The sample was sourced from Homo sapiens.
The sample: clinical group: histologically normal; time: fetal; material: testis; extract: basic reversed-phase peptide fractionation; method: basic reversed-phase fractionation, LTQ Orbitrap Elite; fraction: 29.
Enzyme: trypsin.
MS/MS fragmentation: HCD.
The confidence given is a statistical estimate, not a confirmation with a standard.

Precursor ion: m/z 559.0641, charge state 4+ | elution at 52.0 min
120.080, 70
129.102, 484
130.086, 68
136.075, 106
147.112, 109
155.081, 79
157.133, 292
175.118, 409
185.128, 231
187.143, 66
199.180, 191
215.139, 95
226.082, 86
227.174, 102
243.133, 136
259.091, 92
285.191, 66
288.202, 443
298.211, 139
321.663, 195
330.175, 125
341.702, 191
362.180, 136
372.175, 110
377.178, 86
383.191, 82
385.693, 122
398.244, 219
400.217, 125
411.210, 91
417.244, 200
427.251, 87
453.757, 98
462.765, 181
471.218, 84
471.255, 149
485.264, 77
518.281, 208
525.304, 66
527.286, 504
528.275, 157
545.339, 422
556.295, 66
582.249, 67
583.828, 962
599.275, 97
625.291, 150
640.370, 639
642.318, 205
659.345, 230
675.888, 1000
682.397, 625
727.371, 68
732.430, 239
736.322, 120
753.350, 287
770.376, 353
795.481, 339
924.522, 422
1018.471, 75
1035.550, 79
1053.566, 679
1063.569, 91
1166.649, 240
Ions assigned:
175.118 y1 +R
288.202 y2 +I
417.244 y3 +E
545.339 y4 +K
682.397 y5 +H
341.702 y5++
795.481 y6 +L
398.244 y6++
924.522 y7 +E
462.765 y7++
1053.566 y8 +E
527.286 y8++
1166.649 y9 +I
583.828 y9++
640.370 y10++ +L
427.251 y10+++
675.888 y11++ +A
732.430 y12++ +L
285.191 b2 +(+43.01)-KL
400.217 b3 +D
471.255 b4 +A
528.275 b5 +G
642.318 b6 +N
321.663 b6++
770.376 b7 +Q
385.693 b7++
453.757 y7-H2O++
1035.550 y8-H2O
518.281 y8-H2O++
383.191 b3-NH3
625.291 b6-NH3
753.350 b7-NH3
377.178 b7-NH3++
157.133 LA-CO internal
185.128 LA internal
199.180 LI-CO internal
215.139 IE-CO internal
227.174 LI internal
243.133 IE internal
259.091 EE internal
298.211 LAL internal
372.175 IEE internal
First choice: (+43.01)-KLDAGNQLALIEELHKEIR
Assignment confidence: 99%
Mass error: +2.1 ppm; Protein: Stalled ribosome sensor GCN1 (GCN1, Q92616); Observed mass: 2232.227 Da